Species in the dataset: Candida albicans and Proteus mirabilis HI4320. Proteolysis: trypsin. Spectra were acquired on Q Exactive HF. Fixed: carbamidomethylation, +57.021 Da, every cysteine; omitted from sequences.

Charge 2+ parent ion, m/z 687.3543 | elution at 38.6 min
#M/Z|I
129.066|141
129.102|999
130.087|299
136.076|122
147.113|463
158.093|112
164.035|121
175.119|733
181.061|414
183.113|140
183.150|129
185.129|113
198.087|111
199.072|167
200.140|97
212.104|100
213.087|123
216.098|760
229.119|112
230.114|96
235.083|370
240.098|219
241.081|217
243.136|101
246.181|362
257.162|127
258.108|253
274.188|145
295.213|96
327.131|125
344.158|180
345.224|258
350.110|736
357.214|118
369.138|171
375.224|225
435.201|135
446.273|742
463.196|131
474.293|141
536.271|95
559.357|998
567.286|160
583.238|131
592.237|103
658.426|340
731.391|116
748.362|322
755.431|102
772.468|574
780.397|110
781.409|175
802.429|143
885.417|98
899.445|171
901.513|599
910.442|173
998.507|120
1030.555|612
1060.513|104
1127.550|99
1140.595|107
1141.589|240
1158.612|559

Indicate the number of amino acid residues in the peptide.
The peptide is 12 residues long.

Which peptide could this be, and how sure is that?
1) SQQEENVITAVR: 99%

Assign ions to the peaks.
559.357,y5
216.098,b2
446.273,y4
175.119,y1
1030.555,y9
901.513,y8
772.468,y7
1158.612,y10
658.426,y6
345.224,y3
258.108,QE internal
1141.589,y10-NH3
240.098,QE-H2O internal
344.158,b3
199.072,b2-NH3
274.188,y2
257.162,y2-NH3
327.131,b3-NH3
158.093,y1-NH3
198.087,b2-H2O
1140.595,y10-H2O
230.114,QE-CO internal
Probable co-eluting peptide: KALEEAGAEVEVK/2 at m/z 686.87, with y1 147.113, b2 200.140, y2 246.181, y3 375.224, y4 474.293, y7 731.391, y8 802.429, b9 899.445, y10 1060.513